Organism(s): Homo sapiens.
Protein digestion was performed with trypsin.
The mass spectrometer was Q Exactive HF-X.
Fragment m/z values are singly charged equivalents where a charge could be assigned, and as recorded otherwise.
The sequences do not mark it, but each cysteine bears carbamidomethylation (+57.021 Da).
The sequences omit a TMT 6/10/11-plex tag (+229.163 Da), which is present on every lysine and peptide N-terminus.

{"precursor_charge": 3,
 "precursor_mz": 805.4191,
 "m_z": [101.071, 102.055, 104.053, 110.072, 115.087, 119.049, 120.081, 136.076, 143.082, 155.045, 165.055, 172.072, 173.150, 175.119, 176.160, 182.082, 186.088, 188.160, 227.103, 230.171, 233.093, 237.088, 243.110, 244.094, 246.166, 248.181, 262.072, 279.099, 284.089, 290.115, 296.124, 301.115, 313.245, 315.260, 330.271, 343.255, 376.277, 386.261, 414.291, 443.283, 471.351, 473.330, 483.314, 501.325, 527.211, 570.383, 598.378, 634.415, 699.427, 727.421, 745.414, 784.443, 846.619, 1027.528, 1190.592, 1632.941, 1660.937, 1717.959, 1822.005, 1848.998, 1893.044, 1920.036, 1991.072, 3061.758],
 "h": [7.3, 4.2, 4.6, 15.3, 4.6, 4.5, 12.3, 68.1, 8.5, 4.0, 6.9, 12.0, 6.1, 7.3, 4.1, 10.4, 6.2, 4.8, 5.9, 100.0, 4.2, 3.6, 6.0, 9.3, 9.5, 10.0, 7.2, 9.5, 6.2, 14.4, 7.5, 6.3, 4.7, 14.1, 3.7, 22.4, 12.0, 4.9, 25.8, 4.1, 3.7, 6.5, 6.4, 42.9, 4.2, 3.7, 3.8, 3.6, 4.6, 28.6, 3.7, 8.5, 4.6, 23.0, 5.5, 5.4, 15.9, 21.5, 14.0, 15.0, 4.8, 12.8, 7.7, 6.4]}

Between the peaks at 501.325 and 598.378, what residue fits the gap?
Difference 97.053, in line with proline (P) (residue mass 97.053).

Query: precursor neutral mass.
Applying (m/z − 1.00728) × 3 yields 2413.235 Da.

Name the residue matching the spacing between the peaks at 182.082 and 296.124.
The interval measures 114.042 and matches asparagine (N), residue mass 114.043.

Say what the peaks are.
intact tag (230.171) | Y immonium (136.076) | b3+ (501.325) | b5+ (727.421) | b2+ (414.291) | b8+ (1027.528) | b1+ (343.255) | b12+ (1717.959) | b11+ (1660.937) | b13+ (1848.998) | a1+ (315.260) | b14+ (1920.036) | internal-GN (172.072) | y1+ (182.082) | y2-NH3+ (279.099) | internal-QD (244.094) | b6+ (784.443) | internal-AA (143.082) | b15+ (1991.072) | y2+ (296.124) | Q immonium (101.071) | a3+ (473.330) | b3-H2O+ (483.314) | internal-GQD (301.115) | internal-GQ (186.088) | internal-AGN (243.110) | internal-PE (227.103) | b9+ (1190.592) | a11+ (1632.941) | internal-AA-CO (115.087) | a5+ (699.427) | M immonium (104.053) | internal-PEGQD (527.211) | E immonium (102.055) | b4+ (598.378) | a4+ (570.383) | internal-LK (471.351) | internal-YLK (634.415)

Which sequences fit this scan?
IASPEGQDYLKGMAAAGNY
Confidence in the match: 0.99

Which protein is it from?
RNA-splicing ligase RtcB homolog (RTCB, Q9Y3I0), residues 298 to 316.

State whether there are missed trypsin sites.
The peptide has 1, after K11.

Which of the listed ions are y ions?
y1 and y2.

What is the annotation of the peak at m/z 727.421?
m/z: 727.421 | Ion: b5+ | Description: the first 5 residues (IASPE), charge 1+